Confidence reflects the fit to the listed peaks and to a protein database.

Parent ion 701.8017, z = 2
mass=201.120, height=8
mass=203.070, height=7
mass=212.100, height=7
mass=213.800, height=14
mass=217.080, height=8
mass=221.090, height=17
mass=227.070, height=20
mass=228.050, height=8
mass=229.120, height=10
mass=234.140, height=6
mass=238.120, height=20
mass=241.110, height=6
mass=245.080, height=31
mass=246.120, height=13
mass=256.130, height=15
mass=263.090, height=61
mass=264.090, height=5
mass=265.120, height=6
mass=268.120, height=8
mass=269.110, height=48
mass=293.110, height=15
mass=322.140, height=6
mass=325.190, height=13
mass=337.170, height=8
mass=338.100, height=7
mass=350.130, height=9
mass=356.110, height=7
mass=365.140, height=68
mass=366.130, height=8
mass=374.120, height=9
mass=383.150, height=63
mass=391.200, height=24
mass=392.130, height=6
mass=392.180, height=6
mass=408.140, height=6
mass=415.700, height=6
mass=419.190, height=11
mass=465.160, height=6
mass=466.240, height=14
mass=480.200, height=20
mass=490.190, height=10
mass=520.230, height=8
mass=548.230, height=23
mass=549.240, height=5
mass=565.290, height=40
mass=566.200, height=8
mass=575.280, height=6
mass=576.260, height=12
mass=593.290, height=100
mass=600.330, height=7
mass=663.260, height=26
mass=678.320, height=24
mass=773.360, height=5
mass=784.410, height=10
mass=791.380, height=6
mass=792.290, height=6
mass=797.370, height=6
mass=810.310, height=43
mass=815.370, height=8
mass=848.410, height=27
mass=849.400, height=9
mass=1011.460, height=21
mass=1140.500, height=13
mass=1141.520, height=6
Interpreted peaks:
263.09: y2 +DE
392.13: y3 +E
810.31: y7
269.11: b2 +HM
383.15: b3 +N
480.20: b4 +P
593.29: b5 +L
791.38: b7 +PT
848.41: b8 +G
1011.46: b9 +Y
1140.50: b10 +E
245.08: y2-H2O
374.12: y3-H2O
792.29: y7-H2O
365.14: b3-H2O
366.13: b3-NH3
575.28: b5-H2O
576.26: b5-NH3
415.70: b8-H2O++
241.11: a2
565.29: a5
221.09: int. GY
238.12: int. PTG-H2O
256.13: int. PTG
322.14: int. TGY
325.19: int. NPL
408.14: int. YED
419.19: int. PTGY
465.16: int. GYED
663.26: int. PTGYED
Possible identities:
* HMNPLPTGYEDE [0.99]
Mods: none
Formula: C60H87N15O22S
Theoretical neutral mass: 1401.5871 Da
Precursor mass error: +1.3 ppm
Share of listed intensity explained: 68%
From protein: Cytochrome c oxidase subunit 6A1, mitochondrial (Cox6a1, P10818)
Neutral mass: 1401.589 Da
Residues whose order the peaks leave open: H1-M2, P6-T7, D11-E12

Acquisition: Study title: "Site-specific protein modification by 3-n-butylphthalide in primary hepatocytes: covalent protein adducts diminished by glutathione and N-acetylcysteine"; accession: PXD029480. Species of origin: Rattus norvegicus. Digest: trypsin. Acquisition was done on Q Exactive HF-X.